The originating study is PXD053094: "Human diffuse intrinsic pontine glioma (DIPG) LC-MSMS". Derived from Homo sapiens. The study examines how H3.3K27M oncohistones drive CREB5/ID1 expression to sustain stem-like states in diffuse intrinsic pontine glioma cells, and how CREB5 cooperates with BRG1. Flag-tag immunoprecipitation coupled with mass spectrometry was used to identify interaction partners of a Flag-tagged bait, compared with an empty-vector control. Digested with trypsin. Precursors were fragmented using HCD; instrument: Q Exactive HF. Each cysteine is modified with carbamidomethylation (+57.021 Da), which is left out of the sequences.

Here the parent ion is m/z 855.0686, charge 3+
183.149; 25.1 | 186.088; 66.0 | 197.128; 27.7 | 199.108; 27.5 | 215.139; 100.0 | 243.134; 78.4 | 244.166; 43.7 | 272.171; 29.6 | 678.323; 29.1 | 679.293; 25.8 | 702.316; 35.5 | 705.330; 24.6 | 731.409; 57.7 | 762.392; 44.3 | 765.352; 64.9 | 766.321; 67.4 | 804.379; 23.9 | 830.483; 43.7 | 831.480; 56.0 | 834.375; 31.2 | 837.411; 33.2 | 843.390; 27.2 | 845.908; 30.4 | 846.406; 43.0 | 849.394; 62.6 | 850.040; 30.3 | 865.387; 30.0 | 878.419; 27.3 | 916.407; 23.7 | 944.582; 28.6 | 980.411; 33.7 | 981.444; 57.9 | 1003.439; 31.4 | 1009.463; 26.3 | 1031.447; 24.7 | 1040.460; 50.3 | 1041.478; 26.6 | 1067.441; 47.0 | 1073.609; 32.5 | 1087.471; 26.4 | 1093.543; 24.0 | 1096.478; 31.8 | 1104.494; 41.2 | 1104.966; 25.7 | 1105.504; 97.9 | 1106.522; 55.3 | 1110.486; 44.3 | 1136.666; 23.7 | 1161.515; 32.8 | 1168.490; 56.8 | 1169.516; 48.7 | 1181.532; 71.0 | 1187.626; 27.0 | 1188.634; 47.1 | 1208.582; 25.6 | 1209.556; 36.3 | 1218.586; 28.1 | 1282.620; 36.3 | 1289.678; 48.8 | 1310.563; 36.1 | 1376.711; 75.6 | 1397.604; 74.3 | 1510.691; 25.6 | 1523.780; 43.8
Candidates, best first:
1. YKYPNISCE(me)LLTSDVSQM(ox)NDR (25%)
2. YK(me)YPNISCELLTSDVSQM(ox)NDR (10%)
3. something else (65%)
The site of the modification is ambiguous.
Observed mass: 2562.184 Da
Peak assignments under the best match:
m/z 679.293: y5
m/z 702.316: y6-CH4SO
m/z 762.392: b6-NH3
m/z 766.321: y6
m/z 849.394: y14²⁺
m/z 865.387: y7
m/z 980.411: y8
m/z 1009.463: b8-NH3
m/z 1067.441: y9
m/z 1104.494: y10-CH4SO
m/z 1168.490: y10
m/z 1169.516: b9
m/z 1282.620: b10